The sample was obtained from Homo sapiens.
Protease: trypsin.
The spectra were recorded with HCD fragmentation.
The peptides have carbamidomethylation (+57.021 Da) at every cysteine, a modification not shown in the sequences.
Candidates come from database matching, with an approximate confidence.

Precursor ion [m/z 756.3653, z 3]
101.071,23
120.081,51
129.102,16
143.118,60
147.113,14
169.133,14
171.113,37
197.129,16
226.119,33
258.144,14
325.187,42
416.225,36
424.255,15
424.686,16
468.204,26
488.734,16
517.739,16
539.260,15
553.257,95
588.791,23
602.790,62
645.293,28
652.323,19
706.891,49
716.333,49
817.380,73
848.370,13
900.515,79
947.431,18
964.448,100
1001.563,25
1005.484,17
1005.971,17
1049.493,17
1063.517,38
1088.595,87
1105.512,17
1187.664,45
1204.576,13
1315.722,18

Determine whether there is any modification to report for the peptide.
The answer is no.

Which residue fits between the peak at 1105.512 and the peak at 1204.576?
The gap comes to 99.064. The residue that fits is valine (V), residue mass 99.068.

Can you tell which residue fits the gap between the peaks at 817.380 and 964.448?
The two peaks differ by 147.068; this matches phenylalanine (F), residue mass 147.068.

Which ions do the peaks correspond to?
120.081	imm(F)
143.118	a2
171.113	b2
258.144	b3
416.225	y4
488.734	b9++
553.257	b10++
602.790	b11++
645.293	y6
652.323	b12++
716.333	y7
817.380	y8
964.448	y9
1005.484	y18++
1063.517	y10
1105.512	b10
1204.576	b11

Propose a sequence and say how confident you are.
1) GISPFHEHAEVVFTANDSGPR [99%]

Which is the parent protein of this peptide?
Transthyretin (TTR, P02766), residues 103 to 123.

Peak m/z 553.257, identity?
Identity of m/z 553.257: b10++ - the first 10 residues (GISPFHEHAE), charge 2+.

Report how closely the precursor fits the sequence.
The m/z calculates to 756.3662, so the error is -1.2 ppm.

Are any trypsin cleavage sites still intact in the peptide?
Count: 0.